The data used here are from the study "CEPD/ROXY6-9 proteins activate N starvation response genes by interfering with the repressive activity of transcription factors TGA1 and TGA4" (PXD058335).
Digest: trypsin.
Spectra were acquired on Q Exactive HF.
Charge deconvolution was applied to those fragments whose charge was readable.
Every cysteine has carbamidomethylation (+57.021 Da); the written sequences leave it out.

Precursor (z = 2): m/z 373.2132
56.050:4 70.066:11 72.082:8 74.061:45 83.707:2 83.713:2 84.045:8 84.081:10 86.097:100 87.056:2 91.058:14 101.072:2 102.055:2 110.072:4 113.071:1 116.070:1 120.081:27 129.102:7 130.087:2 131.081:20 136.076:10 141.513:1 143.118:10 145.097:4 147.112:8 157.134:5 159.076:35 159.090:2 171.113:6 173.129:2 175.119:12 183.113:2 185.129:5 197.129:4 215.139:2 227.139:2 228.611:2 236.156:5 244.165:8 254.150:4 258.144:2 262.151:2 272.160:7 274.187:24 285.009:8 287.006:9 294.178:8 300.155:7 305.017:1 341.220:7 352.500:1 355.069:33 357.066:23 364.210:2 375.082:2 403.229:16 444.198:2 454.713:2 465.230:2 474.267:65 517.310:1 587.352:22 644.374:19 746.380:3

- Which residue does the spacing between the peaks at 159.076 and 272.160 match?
  Gap: 113.084 | Match: leucine or isoleucine (L/I) | Residue mass: 113.084

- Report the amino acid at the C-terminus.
  The residue is arginine (R).

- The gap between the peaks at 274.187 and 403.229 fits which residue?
  Delta = 129.042; match: glutamate (E) (residue mass 129.043).

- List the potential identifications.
  TGLAEVR
Estimated probability: 0.99

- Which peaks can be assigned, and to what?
    175.119 y1
  274.187 y2
  403.229 y3
  474.267 y4
  587.352 y5
  294.178 y5^2
  644.374 y6
  159.076 b2
  272.160 b3
  254.150 b3-H2O
  74.061 a1
  131.081 a2
  244.165 a3
  364.210 parent-H2O^2
  143.118 internal GL-CO
  157.134 internal LA-CO
  171.113 internal GL
  185.129 internal LA
  300.155 internal AEV
  72.082 Imm-V
  84.045 Imm-E-H2O
  86.097 Imm-L/I
  102.055 Imm-E

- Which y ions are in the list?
  y1, y2, y3, y4, y5 and y6.

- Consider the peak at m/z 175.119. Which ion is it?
  m/z 175.119 = y1; the last residue (R), charge 1+.

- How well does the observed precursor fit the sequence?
  With a calculated m/z of 373.2138, the error comes to -1.5 ppm.